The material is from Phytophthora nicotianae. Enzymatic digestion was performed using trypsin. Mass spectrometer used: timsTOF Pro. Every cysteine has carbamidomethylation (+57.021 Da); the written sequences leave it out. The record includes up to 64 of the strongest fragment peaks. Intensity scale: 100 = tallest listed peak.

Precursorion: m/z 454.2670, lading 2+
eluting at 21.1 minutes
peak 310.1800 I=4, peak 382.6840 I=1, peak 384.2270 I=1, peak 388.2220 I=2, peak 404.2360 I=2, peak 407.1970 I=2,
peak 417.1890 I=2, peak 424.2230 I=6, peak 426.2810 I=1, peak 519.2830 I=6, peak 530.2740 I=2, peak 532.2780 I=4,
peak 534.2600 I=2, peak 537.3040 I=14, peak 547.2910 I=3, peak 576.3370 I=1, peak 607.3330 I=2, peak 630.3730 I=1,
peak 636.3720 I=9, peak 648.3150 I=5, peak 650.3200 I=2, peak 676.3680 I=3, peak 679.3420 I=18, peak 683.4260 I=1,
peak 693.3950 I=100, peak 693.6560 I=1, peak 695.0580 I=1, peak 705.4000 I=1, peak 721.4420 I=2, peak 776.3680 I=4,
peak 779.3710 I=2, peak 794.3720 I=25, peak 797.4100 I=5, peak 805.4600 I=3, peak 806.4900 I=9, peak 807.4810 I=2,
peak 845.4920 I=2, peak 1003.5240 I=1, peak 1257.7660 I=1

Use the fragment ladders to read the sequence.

At charge 2+, a precursor m/z of 454.2670 gives a neutral mass of 906.519 Da.

Beginning at water plus a proton (19.018), read the y ions from the C-terminus:
y2 310.1800: +291.1622 = possibly K + Y
y3 424.2230: +114.0430 = N
y4 537.3040: +113.0810 = L/I
y5 636.3720: +99.0680 = V
y6 693.3950: +57.0230 = G
y7 806.4900: +113.0950 = L/I
Gap between the last y ion and the whole peptide (MH+): 101.04 = T

Combined: TLGVLN<gap 291.1622>. These steps give only the mass of each gap. I and L are not distinguished.

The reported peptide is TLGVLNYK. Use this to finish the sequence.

291.1622: YK, 291.158 by calculation
Peptide mass: 906.517 Da (calculated).

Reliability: very high
Labelled peaks: y2 = 310.18; internal GVLN = 384.23; y3-NH3 = 407.20; y3 = 424.22; y4 = 537.30; y5 = 636.37; y6-NH3 = 676.37; y6 = 693.40; y7 = 806.49